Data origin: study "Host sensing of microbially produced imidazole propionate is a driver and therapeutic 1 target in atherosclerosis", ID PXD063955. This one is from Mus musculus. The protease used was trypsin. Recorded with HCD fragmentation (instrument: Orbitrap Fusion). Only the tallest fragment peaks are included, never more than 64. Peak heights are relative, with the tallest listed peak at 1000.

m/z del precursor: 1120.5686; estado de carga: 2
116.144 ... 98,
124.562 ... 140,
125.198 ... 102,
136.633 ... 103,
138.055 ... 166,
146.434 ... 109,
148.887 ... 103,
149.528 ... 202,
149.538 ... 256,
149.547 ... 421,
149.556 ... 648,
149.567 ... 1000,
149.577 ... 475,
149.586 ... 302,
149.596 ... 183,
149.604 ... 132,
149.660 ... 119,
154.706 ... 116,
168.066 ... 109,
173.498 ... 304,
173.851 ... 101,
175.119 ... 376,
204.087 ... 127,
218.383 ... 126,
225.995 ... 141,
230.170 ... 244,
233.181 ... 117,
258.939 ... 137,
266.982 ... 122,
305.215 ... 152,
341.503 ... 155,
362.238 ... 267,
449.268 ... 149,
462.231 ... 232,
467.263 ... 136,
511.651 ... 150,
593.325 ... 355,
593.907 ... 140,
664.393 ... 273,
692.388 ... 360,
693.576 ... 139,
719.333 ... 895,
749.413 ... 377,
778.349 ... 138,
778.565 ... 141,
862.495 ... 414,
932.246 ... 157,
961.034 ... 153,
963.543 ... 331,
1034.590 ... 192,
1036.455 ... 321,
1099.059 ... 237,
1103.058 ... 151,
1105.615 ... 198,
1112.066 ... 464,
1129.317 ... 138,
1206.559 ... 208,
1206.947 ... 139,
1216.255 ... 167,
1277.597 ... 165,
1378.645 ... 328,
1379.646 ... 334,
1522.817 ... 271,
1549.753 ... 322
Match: [+304.2071]-GSSGVGLTAAVTTDQETGER (confidence 99%)
Error: -1.2 ppm; Cleavages seen: 13 of 19; Taxon: Mus musculus; Precursor neutral mass: 2239.123 Da
Peaks accounted for:
y6 719.333
precursor-NH3^2 1112.066
b7 862.495
b6 749.413
y1 175.119
b5 692.388
b4 593.325
y13 M+1 1379.646
b8 963.543
y13 1378.645
y9 1036.455
a5 664.393
b1 362.238
y4 462.231
y11 1206.559
b10 1105.615
b9 1034.590
y12 1277.597
tag ion 305.215
b2 449.268